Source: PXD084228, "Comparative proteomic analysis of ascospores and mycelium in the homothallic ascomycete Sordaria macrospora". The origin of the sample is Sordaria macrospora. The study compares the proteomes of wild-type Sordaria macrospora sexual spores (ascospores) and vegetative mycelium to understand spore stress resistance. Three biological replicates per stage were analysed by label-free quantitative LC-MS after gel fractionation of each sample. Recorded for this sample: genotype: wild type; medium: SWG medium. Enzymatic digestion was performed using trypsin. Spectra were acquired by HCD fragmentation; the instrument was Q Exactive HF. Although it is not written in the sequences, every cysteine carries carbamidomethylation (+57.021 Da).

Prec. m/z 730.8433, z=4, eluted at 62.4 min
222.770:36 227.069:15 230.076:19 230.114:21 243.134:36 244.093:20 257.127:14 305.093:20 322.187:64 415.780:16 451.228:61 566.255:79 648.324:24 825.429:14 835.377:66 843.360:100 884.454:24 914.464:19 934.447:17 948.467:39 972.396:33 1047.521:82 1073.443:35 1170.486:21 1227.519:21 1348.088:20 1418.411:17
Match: LSDDFKEIVIESTSEGPTENYDEFR
Certainty: 90%
Mods: none; Elemental formula: C127H190N30O49; Calculated mass: 2919.3298 Da; Matched intensity: 70%; Backbone bonds with an ion: 11 of 24; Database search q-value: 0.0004; From protein: Cofilin (SMACR_12757, A0A8S9A0L3); Position in protein: 12-36; Protein's organism: Sordaria macrospora; Residues whose order the peaks leave open: L1-E7, I10-E15, N20-Y21, F24-R25
Ions assigned: y2 +FR (322.187), y3 +E (451.228), y4 +D (566.255), y6 +NY (843.360), y7 +E (972.396), y8 +T (1073.443), y9 +P (1170.486), y10 +G (1227.519), b7 (835.377), b8 +I (948.467), b9 +V (1047.521), int. EI (243.134), int. EN (244.093)